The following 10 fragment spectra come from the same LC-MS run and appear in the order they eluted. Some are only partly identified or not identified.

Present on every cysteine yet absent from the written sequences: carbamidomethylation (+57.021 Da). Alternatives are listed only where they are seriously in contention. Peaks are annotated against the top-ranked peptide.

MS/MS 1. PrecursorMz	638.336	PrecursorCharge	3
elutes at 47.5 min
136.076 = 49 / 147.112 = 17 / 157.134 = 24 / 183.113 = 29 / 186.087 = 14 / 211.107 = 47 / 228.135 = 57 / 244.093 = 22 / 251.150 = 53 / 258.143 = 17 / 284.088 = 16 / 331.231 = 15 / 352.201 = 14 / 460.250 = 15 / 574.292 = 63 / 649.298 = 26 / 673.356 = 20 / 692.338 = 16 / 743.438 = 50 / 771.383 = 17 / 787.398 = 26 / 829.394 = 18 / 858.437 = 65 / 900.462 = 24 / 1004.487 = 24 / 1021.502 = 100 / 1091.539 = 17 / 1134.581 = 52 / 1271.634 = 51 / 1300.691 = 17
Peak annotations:
ion	m/z
y1+	147.112
y4+	460.250
y5+	574.292
y6+	673.356
y7+	787.398
y8+	858.437
y9+	1021.502
y10+	1134.581
y11+	1271.634
y16++	900.462
b2+	228.135
y2-NH3+	258.143
y9-NH3+	1004.487
b2-NH3+	211.107
internal AN	186.087
internal NE	244.093
internal IH	251.150
immonium Y	136.076
Peptide call: LNEATIHLYANVNGQQK
Confidence: 99%
PTMs: none; Calculated monoisotopic mass: 1911.9803 Da; Intensity explained: 73%; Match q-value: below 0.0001

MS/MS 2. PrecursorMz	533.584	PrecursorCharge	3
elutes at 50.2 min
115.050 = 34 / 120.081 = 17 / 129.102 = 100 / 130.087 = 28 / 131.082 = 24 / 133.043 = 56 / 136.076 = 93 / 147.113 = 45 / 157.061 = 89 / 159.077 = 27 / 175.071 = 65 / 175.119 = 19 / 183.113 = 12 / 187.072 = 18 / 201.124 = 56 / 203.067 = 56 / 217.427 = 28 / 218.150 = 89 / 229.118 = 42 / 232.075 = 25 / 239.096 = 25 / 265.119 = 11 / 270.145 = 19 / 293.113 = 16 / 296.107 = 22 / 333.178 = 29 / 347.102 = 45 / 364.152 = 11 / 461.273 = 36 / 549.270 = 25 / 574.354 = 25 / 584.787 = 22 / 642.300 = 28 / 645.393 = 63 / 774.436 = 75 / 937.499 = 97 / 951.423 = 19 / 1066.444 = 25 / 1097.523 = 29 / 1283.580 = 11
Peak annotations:
ion	m/z
y1+	147.113
y2+	218.150
y3+	333.178
y4+	461.273
y5+	574.354
y6+	645.393
y7+	774.436
y8+	937.499
y9+	1097.523
y9++	549.270
y10++	584.787
y11++	642.300
b2+	203.067
y1-H2O+	129.102
y1-NH3+	130.087
y2-NH3+	201.124
a2+	175.071
internal DA-CO	159.077
internal DA	187.072
internal DI	229.118
internal AC	232.075
internal YE-CO	265.119
internal YE	293.113
internal DAC	347.102
internal YEA	364.152
immonium C(cam)	133.043
immonium Y	136.076
Peptide call: SDIDACYEALKDAK
Confidence: 99%
PTMs: only the fixed ones; Calculated monoisotopic mass: 1597.7294 Da; Intensity explained: 78%; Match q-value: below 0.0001

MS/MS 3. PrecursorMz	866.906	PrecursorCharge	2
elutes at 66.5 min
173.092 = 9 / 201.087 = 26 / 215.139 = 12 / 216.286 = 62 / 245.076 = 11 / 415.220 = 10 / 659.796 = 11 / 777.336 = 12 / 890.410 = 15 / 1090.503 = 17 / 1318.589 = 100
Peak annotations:
ion	m/z
y6+	777.336
y7+	890.410
y9+	1090.503
y11+	1318.589
y11++	659.796
b2+	201.087
b4+	415.220
a2+	173.092
internal IT	215.139
Peptide call: AEITPMAEIETEENR
Confidence: 90%
PTMs: none; Calculated monoisotopic mass: 1731.7985 Da; Intensity explained: 75%; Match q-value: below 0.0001

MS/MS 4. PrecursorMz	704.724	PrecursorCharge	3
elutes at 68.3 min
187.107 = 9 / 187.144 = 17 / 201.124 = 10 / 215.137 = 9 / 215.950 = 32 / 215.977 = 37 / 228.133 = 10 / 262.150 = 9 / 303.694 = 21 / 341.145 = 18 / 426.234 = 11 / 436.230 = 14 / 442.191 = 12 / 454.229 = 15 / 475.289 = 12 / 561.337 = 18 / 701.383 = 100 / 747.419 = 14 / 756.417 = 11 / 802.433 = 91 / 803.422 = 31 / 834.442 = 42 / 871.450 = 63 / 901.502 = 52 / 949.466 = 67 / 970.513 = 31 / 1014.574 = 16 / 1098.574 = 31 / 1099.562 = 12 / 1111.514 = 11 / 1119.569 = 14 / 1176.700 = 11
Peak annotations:
ion	m/z
y4+	475.289
y6+	701.383
y7+	802.433
y8+	901.502
y9+	1014.574
b7+	756.417
b8+	871.450
b8++	436.230
b9+	970.513
b10+	1098.574
internal TL-CO	187.144
internal VT	201.124
internal TL	215.137
internal VQ	228.133
internal PEN	341.145
internal TPEN	442.191
internal PENI	454.229
Peptide call: LGNKETLDVQIVTPENITK
Confidence: 90%
PTMs: none; Calculated monoisotopic mass: 2111.1474 Da; Intensity explained: 60%; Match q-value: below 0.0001

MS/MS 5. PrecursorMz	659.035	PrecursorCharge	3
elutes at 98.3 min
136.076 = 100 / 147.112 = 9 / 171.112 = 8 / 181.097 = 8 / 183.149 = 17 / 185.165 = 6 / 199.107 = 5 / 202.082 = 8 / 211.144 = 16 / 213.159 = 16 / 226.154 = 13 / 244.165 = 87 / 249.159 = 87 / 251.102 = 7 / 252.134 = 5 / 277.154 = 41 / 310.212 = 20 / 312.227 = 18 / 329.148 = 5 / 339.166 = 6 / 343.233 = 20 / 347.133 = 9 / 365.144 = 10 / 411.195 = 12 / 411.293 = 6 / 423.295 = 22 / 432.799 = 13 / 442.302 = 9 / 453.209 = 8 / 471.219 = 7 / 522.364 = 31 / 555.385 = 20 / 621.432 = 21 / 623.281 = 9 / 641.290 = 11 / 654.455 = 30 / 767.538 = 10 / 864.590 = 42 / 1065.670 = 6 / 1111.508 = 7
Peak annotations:
ion	m/z
y1+	147.112
y2+	244.165
y3+	343.233
y4+	442.302
y5+	555.385
y6+	654.455
y7+	767.538
y8+	864.590
y8++	432.799
y10+	1065.670
b2+	277.154
b5+	641.290
b10+	1111.508
y2-H2O+	226.154
b5-H2O+	623.281
a2+	249.159
internal PT-CO	171.112
internal PT-H2O	181.097
internal PL-CO	183.149
internal LV-CO	185.165
internal PT	199.107
internal SN	202.082
internal PL	211.144
internal LV	213.159
internal YS	251.102
internal PLV	310.212
internal VLV	312.227
internal YSN-H2O	347.133
internal YSN	365.144
internal VLVV	411.293
internal PLVL	423.295
internal PTASN	471.219
internal PLVLV	522.364
internal PLVLVV	621.432
immonium Y	136.076
Peptide call: YLYSNPTASNPLVLVVPK
Confidence: 99%
PTMs: none; Calculated monoisotopic mass: 1974.0826 Da; Intensity explained: 95%; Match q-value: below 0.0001

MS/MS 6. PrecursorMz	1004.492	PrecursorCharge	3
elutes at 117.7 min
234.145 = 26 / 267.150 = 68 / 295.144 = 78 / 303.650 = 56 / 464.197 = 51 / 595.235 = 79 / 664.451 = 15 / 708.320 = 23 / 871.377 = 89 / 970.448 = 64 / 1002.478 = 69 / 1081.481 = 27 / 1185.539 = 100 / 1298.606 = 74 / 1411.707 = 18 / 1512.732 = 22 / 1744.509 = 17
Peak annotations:
ion	m/z
y2+	234.145
y4+	464.197
y5+	595.235
y6+	708.320
y7+	871.377
y8+	970.448
y10+	1185.539
y12+	1411.707
b2+	295.144
y9-NH3+	1081.481
a2+	267.150
Peptide call: FFLDNTKVDQQYTLLSQVYIMDDSK
Confidence: 90%
PTMs: none; Calculated monoisotopic mass: 3010.4634 Da; Intensity explained: 71%; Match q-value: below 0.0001

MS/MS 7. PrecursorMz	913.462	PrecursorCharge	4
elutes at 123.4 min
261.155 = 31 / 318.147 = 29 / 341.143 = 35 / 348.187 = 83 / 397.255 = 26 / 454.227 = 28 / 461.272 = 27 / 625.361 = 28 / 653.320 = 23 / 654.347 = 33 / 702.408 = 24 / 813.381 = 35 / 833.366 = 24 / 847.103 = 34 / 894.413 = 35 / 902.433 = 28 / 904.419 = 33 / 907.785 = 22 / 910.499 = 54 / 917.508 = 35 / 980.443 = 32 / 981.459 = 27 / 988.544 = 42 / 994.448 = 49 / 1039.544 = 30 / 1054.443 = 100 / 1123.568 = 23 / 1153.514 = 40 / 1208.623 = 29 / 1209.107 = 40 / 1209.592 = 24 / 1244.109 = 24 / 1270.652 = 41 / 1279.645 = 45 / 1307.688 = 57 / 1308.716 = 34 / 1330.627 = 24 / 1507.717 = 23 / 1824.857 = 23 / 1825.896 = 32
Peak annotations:
ion	m/z
y3+	397.255
y5+	625.361
y8+	910.499
y9+	1039.544
y16+	1824.857
y17++	981.459
y20++	1123.568
y22++	1208.623
y23++	1244.109
y24++	1279.645
b3+	318.147
b8+	833.366
b9+	980.443
y16-NH3++	904.419
y24-H2O++	1270.652
b7-CH4SO+	654.347
parent++	1825.896
Peptide call: AM(+15.99)VETGIDFLAAGIGNIHGPYPANWEGLDLDHLK
Confidence: 90%
PTMs: oxidation on M2; Calculated monoisotopic mass: 3649.7875 Da; Intensity explained: 38%; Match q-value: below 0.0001

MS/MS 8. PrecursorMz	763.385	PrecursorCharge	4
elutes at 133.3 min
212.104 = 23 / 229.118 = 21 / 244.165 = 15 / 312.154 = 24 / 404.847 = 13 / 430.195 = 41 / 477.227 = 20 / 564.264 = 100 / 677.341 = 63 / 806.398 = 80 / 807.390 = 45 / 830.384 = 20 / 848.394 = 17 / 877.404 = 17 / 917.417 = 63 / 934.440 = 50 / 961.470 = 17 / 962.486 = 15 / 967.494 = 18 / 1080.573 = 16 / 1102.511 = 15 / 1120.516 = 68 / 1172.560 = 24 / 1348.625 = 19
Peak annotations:
ion	m/z
y4+	477.227
y5+	564.264
y6+	677.341
y8+	934.440
y9+	1120.516
y11+	1348.625
b2+	229.118
b8+	848.394
b9+	961.470
y8-NH3+	917.417
y9-H2O+	1102.511
b8-H2O+	830.384
b11-H2O+	1172.560
Peptide call: DLKDTSTSIQTVVSNLDIWQELSSNEK
Confidence: 90%
PTMs: none; Calculated monoisotopic mass: 3049.5092 Da; Intensity explained: 62%; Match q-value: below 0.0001

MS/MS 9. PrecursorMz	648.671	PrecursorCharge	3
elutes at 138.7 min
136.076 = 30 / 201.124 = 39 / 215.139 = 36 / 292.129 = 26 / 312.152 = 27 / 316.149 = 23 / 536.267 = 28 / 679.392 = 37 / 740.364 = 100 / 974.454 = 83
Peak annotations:
ion	m/z
y5+	536.267
y7+	740.364
y9+	974.454
b3-H2O+	312.152
a2+	215.139
internal LS	201.124
internal SFG	292.129
internal SLD	316.149
Peptide call: ELSLDSLIVSFGFSTSNK
Confidence: 60%

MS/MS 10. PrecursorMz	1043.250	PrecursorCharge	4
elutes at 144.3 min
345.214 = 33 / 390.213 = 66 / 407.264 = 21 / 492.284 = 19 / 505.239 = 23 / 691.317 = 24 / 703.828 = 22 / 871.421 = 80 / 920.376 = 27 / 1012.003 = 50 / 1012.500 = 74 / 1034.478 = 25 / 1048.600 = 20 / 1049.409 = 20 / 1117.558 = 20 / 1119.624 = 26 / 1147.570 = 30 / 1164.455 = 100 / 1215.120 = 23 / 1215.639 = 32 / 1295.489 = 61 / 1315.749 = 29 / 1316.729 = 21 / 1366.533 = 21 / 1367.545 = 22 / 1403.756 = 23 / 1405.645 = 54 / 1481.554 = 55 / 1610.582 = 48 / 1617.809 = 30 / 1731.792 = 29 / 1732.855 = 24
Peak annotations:
ion	m/z
y3+	390.213
y4+	505.239
y5+	691.317
y7+	920.376
y8+	1049.409
y9+	1164.455
y10+	1295.489
y11+	1366.533
y12+	1481.554
y13+	1610.582
b8+	871.421
b9+	1034.478
b10+	1147.570
b12+	1405.645
b14+	1617.809
b17++	1012.003
b21-H2O++	1215.120
b21-NH3++	1215.639
b30-NH3++	1731.792
b17++ 13C	1012.500
y11+ 13C	1367.545
Peptide call: RSAAEQIDYIEELVNKYPIITIEDAMDENDWDGWK
Confidence: 90%
PTMs: none; Calculated monoisotopic mass: 4168.9576 Da; Intensity explained: 78%; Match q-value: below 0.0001

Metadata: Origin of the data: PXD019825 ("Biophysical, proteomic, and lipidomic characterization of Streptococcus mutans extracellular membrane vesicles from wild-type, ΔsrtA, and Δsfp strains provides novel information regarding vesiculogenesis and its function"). The material is from Streptococcus mutans serotype C. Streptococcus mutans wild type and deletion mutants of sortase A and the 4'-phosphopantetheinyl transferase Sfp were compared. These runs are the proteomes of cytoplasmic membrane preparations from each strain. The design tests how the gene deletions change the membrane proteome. The sample: material: cytoplasmic membrane; medium: Terleckyj defined medium; genotype: srtA deletion. Proteins were proteolysed with trypsin. The mass spectrometer was Q Exactive HF.